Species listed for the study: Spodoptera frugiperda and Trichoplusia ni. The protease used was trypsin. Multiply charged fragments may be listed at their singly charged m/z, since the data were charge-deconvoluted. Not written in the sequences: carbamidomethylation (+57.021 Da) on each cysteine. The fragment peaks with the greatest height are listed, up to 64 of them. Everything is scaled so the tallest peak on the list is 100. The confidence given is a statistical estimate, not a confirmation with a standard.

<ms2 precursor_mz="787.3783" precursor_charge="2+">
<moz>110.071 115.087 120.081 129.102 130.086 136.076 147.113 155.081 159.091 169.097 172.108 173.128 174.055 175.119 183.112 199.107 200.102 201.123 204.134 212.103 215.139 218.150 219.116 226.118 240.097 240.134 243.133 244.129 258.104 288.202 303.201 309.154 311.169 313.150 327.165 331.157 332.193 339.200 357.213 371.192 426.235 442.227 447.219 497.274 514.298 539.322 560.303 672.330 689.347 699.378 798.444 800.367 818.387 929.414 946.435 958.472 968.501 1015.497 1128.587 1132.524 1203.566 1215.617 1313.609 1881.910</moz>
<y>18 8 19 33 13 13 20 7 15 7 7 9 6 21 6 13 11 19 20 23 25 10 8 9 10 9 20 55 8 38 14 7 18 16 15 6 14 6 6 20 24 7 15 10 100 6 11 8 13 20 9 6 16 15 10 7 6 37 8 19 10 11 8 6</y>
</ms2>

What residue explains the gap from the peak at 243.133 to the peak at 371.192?
The two peaks differ by 128.059; this matches glutamine (Q), residue mass 128.059.

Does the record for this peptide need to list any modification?
No, none.

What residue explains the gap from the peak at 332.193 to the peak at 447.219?
For a gap of 115.026, the match is aspartate (D), with residue mass 115.027.

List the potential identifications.
LEQAWQEELDNAK, 0.99

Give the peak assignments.
y_1 = 147.113 | y_2 = 218.150 | y_3 = 332.193 | y_4 = 447.219 | y_5 = 560.303 | y_6 = 689.347 | y_7 = 818.387 | y_9 = 1132.524 | y_10 = 1203.566 | b_2 = 243.133 | b_3 = 371.192 | b_4 = 442.227 | y_1-H2O = 129.102 | y_1-NH3 = 130.086 | y_2-NH3 = 201.123 | y_8-NH3 = 929.414 | y_11-H2O = 1313.609 | a_2 = 215.139 | imm W = 159.091